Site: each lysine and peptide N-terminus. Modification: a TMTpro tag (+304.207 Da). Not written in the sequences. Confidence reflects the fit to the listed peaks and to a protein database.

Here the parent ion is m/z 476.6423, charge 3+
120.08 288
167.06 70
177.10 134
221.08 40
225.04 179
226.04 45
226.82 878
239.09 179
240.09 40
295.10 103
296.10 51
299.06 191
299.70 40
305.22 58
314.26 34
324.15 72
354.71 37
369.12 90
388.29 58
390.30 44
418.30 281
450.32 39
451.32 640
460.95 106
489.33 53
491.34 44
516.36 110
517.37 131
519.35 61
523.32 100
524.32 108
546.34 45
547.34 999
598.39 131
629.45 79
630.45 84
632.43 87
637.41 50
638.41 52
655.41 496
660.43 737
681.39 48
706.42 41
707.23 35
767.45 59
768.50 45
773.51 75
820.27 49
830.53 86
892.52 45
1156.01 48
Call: IELIGFK (99%)
PTMs: only the fixed ones | Elemental formula: C56[13C]14H116N10[15N]4O16 | Theoretical neutral mass: 1426.9045 Da | Error: +0.4 ppm | Matched intensity: 54% | From protein: Chromosome partition protein Smc (smc, Q6MNS9) | Species: Bdellovibrio bacteriovorus | Observed mass: 1426.905 Da | Stretches of unproven order: none
Ion assignments: y1 = 451.32, y2 = 598.39, y2^2 = 299.70, y3 = 655.41, y4 = 768.50, b1 = 418.30, b2 = 547.34, b3 = 660.43, b4 = 773.51, b5 = 830.53, a1 = 390.30, a2 = 519.35, a3 = 632.43, imm(F) = 120.08, cleaved tag = 305.22

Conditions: Species sampled: Bdellovibrio bacteriovorus HD100. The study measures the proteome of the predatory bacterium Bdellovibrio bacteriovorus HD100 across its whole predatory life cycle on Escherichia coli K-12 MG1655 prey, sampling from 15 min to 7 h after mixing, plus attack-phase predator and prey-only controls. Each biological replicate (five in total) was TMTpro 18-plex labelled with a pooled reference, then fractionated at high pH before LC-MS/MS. Sample details: strain: HD100 and K-12 MG1655; material: cell pellet; genotype: wild type; medium: Ca/HEPES buffer. Proteins were proteolysed with trypsin. Instrument | Orbitrap Fusion Lumos.